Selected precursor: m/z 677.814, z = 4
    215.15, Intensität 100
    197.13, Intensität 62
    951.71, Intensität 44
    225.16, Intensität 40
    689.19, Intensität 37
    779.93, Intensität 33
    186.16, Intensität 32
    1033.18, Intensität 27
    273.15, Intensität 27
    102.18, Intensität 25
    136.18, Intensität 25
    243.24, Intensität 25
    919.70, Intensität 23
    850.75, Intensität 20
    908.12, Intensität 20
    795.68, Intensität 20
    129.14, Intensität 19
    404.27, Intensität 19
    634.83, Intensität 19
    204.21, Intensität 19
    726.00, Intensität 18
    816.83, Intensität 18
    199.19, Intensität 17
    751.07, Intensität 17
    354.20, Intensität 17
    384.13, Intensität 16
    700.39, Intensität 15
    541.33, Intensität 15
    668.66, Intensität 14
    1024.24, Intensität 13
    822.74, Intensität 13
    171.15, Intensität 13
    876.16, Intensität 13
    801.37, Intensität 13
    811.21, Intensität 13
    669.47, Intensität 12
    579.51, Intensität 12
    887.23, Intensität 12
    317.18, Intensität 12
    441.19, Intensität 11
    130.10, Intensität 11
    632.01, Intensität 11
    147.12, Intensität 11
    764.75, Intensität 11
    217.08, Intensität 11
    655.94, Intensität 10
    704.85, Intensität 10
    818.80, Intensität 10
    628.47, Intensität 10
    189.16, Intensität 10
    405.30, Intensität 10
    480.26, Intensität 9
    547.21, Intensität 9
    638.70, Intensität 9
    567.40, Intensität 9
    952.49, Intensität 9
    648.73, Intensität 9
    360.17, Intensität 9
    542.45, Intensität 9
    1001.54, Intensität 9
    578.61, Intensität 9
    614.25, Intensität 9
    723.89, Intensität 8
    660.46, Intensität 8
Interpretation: ELESGQYSDGDKHAFDQM(+15.99)LHSLGK
Certainty: 0.99
Modified residues: oxidation on M18
Elemental formula: C115H174N32O42S
Monoisotopic mass: 2707.2184 Da
Share of listed intensity explained: 53%
Backbone bonds with an ion: 15 of 23
Precursor neutral mass: 2707.227 Da
Residues the ladder does not order: E1-L2, S4-Q6, G10-D11, A14-Q17, M18-L19
Interpreted peaks: 102.18 is a1, 129.14 is y1-H2O, 136.18 is Y immonium, 147.12 is y1, 186.16 is y2-H2O, 204.21 is y2, 215.15 is a2, 225.16 is b2-H2O, 243.24 is b2, 317.18 is y3, 354.20 is b3-H2O, 404.27 is y4, 441.19 is b4-H2O, 541.33 is y5, 632.01 is y11²⁺, 689.19 is y18³⁺, 700.39 is y12²⁺, 723.89 is b13²⁺, 764.75 is y13²⁺, 779.93 is y21³⁺, 801.37 is y7, 850.75 is y15²⁺, 908.12 is y16²⁺, 951.71 is y17²⁺, 1033.18 is y18²⁺

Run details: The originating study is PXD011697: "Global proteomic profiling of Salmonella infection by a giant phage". Sample from Salmonella phage SPN3US. Conditions of this sample: material: cells; medium: M9CA medium with glucose. Protease for the digest: trypsin. Acquired on Orbitrap Fusion Lumos. Fragment masses are of low resolution, good to about 0.5 m/z.